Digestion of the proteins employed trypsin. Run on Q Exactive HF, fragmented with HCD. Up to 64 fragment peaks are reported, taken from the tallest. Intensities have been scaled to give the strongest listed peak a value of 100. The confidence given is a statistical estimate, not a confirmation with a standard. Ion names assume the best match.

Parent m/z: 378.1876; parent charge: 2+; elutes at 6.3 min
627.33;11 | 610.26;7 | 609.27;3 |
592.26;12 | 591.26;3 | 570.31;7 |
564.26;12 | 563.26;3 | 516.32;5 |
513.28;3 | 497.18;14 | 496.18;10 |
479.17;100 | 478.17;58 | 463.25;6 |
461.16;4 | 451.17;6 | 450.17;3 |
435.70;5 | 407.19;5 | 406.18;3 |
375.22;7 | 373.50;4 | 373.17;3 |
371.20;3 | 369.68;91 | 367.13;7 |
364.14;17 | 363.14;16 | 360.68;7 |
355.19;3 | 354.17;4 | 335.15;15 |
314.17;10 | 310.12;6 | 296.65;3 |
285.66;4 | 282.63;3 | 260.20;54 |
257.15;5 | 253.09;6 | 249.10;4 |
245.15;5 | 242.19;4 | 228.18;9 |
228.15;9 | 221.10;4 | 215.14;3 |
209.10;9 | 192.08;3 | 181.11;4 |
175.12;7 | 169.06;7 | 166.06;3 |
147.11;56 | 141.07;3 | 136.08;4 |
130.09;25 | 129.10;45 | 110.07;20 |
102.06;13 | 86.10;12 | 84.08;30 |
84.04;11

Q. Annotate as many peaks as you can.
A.
imm. E-H2O: 84.04
imm. K-NH3: 84.08
imm. L/I: 86.10
a1+: 102.06
imm. H: 110.07
y1-H2O+: 129.10
y1-NH3+: 130.09
y1+: 147.11
b2-H2O+: 169.06
y2-H2O+: 242.19
y2+: 260.20
int(GHD): 310.12
b4-H2O+: 363.14
int(GGHD): 367.13
y3+: 375.22
b5-H2O+: 478.17
b5+: 496.18
b6-H2O+: 591.26

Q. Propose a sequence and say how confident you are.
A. EGGHDIK
Assignment confidence: 0.98

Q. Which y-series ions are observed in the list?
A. y1, y2 and y3.

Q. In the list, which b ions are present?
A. b5.

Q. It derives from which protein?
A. Serine protease inhibitor Kazal-type 1 (F7D216), residues 134 to 140 (shared; other genes: 1).